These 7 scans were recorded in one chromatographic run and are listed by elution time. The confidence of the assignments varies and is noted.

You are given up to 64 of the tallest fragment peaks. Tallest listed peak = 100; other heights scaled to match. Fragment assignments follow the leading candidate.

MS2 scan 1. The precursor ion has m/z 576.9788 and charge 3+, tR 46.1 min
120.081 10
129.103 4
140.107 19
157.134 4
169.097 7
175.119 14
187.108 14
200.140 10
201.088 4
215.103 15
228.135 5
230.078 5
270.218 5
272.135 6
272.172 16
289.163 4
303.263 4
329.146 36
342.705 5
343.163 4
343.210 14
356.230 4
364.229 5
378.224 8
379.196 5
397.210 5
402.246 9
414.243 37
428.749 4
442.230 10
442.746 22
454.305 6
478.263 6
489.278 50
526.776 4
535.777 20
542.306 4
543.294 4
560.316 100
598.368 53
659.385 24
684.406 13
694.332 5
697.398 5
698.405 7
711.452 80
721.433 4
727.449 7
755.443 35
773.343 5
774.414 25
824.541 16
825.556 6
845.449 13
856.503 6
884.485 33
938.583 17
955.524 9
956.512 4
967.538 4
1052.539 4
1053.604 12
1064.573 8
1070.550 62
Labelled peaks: 175.119 is y1 +R | 289.163 is y2 +N | 402.246 is y3 +L | 489.278 is y4 +S | 560.316 is y5 +A | 659.385 is y6 +V | 774.414 is y7 +D | 845.449 is y8 +A | 684.406 is b5 | 342.705 is b5^2 | 755.443 is b6 +A | 378.224 is b6^2 | 884.485 is b7 +E | 442.746 is b7^2 | 955.524 is b8 +A | 478.263 is b8^2 | 1070.550 is b9 +D | 535.777 is b9^2 | 272.135 is y2-17 | 542.306 is y5-18 | 543.294 is y5-17 | 379.196 is y7-17^2 | 1052.539 is b9-18 | 526.776 is b9-18^2 | 157.134 is a1 | 270.218 is a2 | 727.449 is a6 | 187.108 is int DV-28 | 200.140 is int LN-28 | 201.088 is int AE | 215.103 is int DV | 228.135 is int LN
Shortlist:
1) K[Propionyl]LRETAEADVASLNR	highly likely, 85%
2) something unlisted	less likely, 15%
PTMs: propionylation on K1 | Precursor neutral mass: 1727.915 Da

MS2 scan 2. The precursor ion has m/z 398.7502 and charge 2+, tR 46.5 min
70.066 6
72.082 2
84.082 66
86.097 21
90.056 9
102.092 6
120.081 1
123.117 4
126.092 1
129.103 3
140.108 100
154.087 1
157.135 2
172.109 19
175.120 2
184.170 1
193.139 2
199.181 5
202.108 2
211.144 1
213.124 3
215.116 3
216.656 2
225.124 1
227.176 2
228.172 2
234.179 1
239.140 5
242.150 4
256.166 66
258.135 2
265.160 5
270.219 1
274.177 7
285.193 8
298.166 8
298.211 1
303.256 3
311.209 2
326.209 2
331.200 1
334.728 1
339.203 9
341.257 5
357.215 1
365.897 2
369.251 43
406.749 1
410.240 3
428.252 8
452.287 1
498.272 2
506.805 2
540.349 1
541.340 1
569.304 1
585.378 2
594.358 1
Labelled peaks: 90.056 is y1 +A | 274.177 is y2 +K[Propionyl] | 331.200 is y3 +G | 428.252 is y4 +P | 541.340 is y5 +I | 256.166 is b2 +AK[Propionyl] | 369.251 is b3 +I | 410.240 is y4-18 | 239.140 is b2-17 | 228.172 is a2 | 341.257 is a3 | 339.203 is int PGK[Propionyl] | 452.287 is int K[Propionyl]IPG | 70.066 is imm P | 86.097 is imm L/I
Shortlist:
1) AK[Propionyl]IPGK[Propionyl]A	highly likely, 90%
PTMs: propionylation on K2 and propionylation on K6 | Source protein: Zinc finger CCCH domain-containing protein 18 (ZC3H18, Q86VM9) | Precursor neutral mass: 795.486 Da

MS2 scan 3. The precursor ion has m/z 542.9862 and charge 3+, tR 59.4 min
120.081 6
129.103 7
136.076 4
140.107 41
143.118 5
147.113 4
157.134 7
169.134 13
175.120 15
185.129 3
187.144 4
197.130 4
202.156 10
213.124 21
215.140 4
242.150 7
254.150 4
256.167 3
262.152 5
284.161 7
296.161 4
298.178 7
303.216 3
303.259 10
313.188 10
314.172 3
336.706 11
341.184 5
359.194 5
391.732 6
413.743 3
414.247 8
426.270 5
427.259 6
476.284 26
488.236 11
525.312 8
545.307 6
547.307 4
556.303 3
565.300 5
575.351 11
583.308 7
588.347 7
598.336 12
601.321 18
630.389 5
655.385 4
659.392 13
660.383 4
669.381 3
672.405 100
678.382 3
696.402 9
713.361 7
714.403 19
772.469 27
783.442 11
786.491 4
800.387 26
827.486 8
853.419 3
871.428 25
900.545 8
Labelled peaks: 175.120 is y1 +R | 262.152 is y2 +S | 476.284 is y4 +TI | 575.351 is y5 +V | 672.405 is y6 +P | 336.706 is y6^2 | 359.194 is b3 +SSK[Propionyl] | 488.236 is b4 +E | 601.321 is b5 +L | 714.403 is b6 +L | 827.486 is b7 +L | 414.247 is b7^2 | 655.385 is y6-17 | 783.442 is y7-17 | 391.732 is y7-18^2 | 341.184 is b3-18 | 583.308 is b5-18 | 169.134 is int PV-28 | 187.144 is int TI-28 | 197.130 is int PV | 215.140 is int TI | 242.150 is int LQ | 296.161 is int K[Propionyl]E-18 | 298.178 is int PVT | 314.172 is int K[Propionyl]E | 427.259 is int K[Propionyl]EL
Shortlist:
1) SSK[Propionyl]ELLLQPVTISR	highly likely, 85%
2) something unlisted	less likely, 15%
PTMs: propionylation on K3 | Source protein: Actin-related protein 2/3 complex subunit 4 (ARPC4, P59998) | Precursor neutral mass: 1625.937 Da

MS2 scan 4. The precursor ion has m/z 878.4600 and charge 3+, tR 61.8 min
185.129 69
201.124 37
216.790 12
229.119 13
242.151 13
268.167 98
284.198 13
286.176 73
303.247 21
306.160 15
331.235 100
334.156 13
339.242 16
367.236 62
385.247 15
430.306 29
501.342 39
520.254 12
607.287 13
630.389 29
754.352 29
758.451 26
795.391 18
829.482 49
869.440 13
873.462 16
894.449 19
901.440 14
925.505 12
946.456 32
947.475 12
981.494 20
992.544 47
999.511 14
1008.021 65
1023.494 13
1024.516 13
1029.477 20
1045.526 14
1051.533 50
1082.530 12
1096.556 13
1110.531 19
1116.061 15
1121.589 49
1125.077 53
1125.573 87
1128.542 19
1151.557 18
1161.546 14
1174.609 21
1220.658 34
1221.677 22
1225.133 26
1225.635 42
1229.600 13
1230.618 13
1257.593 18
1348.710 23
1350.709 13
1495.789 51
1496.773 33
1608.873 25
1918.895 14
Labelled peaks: 331.235 is y2 +K[Propionyl]K | 430.306 is y3 +V | 501.342 is y4 +A | 630.389 is y5 +E | 758.451 is y6 +Q | 829.482 is y7 +A | 992.544 is y8 +Y | 1121.589 is y9 +E | 1220.658 is y10 +V | 1348.710 is y11 +Q | 1495.789 is y12 +F | 1608.873 is y13 +L | 873.462 is y14^2 +H | 1008.021 is y17^2 +PDG | 1051.533 is y18^2 +S | 1125.077 is y19^2 +F | 1174.609 is y20^2 +V | 1225.133 is y21^2 +T | 185.129 is b2 +AI | 286.176 is b3 +T | 385.247 is b4 +V | 999.511 is y17-17^2 | 1116.061 is y19-18^2 | 268.167 is b3-18 | 367.236 is b4-18 | 894.449 is b16-17^2 | 201.124 is int TV | 229.119 is int VE | 284.198 is int VK[Propionyl] | 520.254 is int PDGHL | 1125.573 is y19^2 iso1 | 1225.635 is y21^2 iso1
Shortlist:
1) AITVFSPDGHLFQVEYAQEAVK[Propionyl]K	highly likely, 90%
PTMs: propionylation on K22 | Precursor neutral mass: 2632.358 Da

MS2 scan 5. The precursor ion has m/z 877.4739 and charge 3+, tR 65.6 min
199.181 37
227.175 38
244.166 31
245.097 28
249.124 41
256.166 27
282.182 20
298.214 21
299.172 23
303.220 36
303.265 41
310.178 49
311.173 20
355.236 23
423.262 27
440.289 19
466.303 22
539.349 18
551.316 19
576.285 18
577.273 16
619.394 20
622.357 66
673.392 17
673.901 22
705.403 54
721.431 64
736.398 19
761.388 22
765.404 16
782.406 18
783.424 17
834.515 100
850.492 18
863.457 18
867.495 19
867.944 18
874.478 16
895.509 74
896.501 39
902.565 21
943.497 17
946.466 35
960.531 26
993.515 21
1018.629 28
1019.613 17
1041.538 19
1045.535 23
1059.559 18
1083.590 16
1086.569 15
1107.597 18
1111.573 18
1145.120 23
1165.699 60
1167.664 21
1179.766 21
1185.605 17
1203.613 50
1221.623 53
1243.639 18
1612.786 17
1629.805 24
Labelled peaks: 310.178 is y2 +YK | 423.262 is y3 +L | 551.316 is y4 +Q | 622.357 is y5 +A | 721.431 is y6 +V | 834.515 is y7 +L | 1018.629 is y8 +K[Propionyl] | 1165.699 is y9 +F | 705.403 is y11^2 +PM[Oxidation] | 993.515 is y16^2 | 782.406 is b6 | 895.509 is b7 +L | 1221.623 is b10 +PND | 1612.786 is b13 +PM[Oxidation]F | 765.404 is b6-17 | 1203.613 is b10-18 | 249.124 is a2 | 245.097 is int PM[Oxidation] | 298.214 is int LK[Propionyl] | 299.172 is int VAQ | 576.285 is int PM[Oxidation]FK[Propionyl]
Shortlist:
1) EFALK[Propionyl]HLPNDPM[Oxidation]FK[Propionyl]LVAQLYK	more likely than not, 80%
2) something unlisted	less likely, 20%
Precursor neutral mass: 2629.400 Da

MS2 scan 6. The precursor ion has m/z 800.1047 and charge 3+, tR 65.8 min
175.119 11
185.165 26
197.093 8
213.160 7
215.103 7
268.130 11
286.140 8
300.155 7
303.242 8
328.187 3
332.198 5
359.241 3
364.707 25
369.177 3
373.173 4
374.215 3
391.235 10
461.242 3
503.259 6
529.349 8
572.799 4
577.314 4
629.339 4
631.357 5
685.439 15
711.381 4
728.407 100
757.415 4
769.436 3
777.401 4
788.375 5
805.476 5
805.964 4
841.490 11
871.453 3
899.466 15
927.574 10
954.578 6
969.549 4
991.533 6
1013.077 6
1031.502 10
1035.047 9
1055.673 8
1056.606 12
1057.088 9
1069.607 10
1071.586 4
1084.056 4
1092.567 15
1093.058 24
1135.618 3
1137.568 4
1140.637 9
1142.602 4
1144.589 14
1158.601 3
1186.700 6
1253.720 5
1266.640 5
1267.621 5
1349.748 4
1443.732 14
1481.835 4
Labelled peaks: 175.119 is y1 +R | 841.490 is y7 | 1443.732 is y13 | 899.466 is y16^2 +LIQ | 954.578 is b9 | 1069.607 is b10 +D
Shortlist:
1) AGVKMILIQDGSQNTNVDKPLR picked at isotope +1	about even, 55%
2) something unlisted	about even, 45%
Precursor neutral mass: 2397.292 Da (M+1 peak)

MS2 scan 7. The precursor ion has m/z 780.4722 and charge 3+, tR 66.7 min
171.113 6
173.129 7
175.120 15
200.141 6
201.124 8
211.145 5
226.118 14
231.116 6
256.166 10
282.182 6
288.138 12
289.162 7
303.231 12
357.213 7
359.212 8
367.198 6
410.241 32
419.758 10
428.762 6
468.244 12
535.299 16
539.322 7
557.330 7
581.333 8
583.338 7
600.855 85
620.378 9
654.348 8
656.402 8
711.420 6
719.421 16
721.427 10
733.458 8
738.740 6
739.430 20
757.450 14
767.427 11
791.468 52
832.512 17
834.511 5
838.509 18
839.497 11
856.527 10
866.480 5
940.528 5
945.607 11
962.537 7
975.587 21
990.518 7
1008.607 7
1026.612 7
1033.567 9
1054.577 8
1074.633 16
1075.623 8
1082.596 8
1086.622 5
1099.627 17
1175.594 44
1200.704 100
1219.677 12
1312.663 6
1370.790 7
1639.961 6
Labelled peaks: 367.198 is y3 +GYK | 468.244 is y4 +T | 581.333 is y5 +I | 791.468 is y7 +PI | 975.587 is y8 +K[Propionyl] | 1200.704 is y10 +PQ | 600.855 is y10^2 | 1370.790 is y12 +GI | 357.213 is b3 +TAK[Propionyl] | 557.330 is b5 +SL | 656.402 is b6 +V | 757.450 is b7 +T | 856.527 is b8 +V | 428.762 is b8^2 | 1026.612 is b10 +LG | 1086.622 is y9-17 | 539.322 is b5-18 | 739.430 is b7-18 | 838.509 is b8-18 | 839.497 is b8-17 | 419.758 is b8-18^2 | 1008.607 is b10-18 | 171.113 is int LG | 173.129 is int SL-28 | 201.124 is int SL | 211.145 is int IP | 226.118 is int PQ | 256.166 is int AK[Propionyl] | 282.182 is int K[Propionyl]P | 410.241 is int PQK[Propionyl] | 620.378 is int PQK[Propionyl]PI | 733.458 is int PQK[Propionyl]PII
Shortlist:
1) TAK[Propionyl]SLVTVLGIPQK[Propionyl]PIITGYK	highly likely, 85%
2) something unlisted	less likely, 15%
PTMs: propionylation on K3 and propionylation on K14 | Source protein: Cell adhesion molecule 3 (CADM3, Q8N126) | Precursor neutral mass: 2338.395 Da

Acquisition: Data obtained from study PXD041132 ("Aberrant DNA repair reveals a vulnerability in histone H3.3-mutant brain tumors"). The sample analysed here came from Homo sapiens. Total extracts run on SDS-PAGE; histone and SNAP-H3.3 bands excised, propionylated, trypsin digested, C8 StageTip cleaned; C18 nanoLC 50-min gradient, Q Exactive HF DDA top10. Recorded for this sample: strain: U2OS; material: cells (histone gel bands from total extract). Proteolysis: trypsin. MS2 spectra: HCD, acquired on Q Exactive HF.